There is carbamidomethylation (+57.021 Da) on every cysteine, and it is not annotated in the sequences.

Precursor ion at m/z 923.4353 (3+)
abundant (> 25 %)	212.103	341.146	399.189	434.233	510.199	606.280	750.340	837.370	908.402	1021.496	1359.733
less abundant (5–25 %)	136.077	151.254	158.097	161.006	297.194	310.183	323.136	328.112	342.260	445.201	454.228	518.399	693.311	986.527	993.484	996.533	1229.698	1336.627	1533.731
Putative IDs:
  ESEVFICAWNPVSDLLASGSGDSTAR (0.90)
Elemental formula: C118H182N32O43S
Monoisotopic mass: 2767.2759 Da
Mass error: +2.9 ppm
Share of listed intensity explained: 53%
Backbone bonds with an ion: 8 of 25
Cleavage: one end was not made by the enzyme
Annotated peaks:
212.10,internal NP
328.11,b3-H2O
434.23,y4
606.28,y6
693.31,y7
750.34,y8
837.37,y9
908.40,y10
1021.50,y11
1336.63,y14

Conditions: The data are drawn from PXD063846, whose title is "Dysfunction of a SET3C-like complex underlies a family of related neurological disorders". The sample originates from Mus musculus. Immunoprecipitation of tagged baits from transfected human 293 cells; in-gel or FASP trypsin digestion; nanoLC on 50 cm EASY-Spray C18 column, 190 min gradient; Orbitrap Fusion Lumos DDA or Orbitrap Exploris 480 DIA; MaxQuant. Conditions of this sample: strain: Flp-In T-REx 293; material: cells; genotype: TBLR1 knockout; treatment: bait: wild-type TBLR1-mCherry. The digest was prepared with trypsin. Fragmentation by HCD.